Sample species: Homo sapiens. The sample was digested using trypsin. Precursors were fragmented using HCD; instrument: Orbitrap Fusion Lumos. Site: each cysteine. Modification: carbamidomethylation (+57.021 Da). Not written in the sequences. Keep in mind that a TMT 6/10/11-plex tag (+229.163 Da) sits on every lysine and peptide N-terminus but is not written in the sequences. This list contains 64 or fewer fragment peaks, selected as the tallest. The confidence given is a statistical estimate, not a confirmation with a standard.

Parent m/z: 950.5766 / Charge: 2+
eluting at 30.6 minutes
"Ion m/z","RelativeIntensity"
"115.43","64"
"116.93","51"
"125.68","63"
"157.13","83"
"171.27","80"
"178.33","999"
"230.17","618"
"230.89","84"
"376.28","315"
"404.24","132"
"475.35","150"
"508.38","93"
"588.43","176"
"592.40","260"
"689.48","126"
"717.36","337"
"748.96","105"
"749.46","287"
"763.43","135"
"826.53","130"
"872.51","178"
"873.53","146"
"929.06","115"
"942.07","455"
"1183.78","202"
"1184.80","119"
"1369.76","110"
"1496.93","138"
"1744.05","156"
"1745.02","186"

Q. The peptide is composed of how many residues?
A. A total of 11 residues.

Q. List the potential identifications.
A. SSPTDKHTLVK
Posterior probability: 0.99

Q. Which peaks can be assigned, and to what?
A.
376.28: y1
475.35: y2
588.43: y3
689.48: y4
826.53: y5
1183.78: y6
592.40: y6(2+)
1496.93: y9
748.96: y9(2+)
404.24: b2
717.36: b5
942.07: parent-17(2+)
230.17: cleaved tag

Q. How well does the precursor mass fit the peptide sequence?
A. m/z calculated: 950.5772. Resulting error: -0.6 ppm.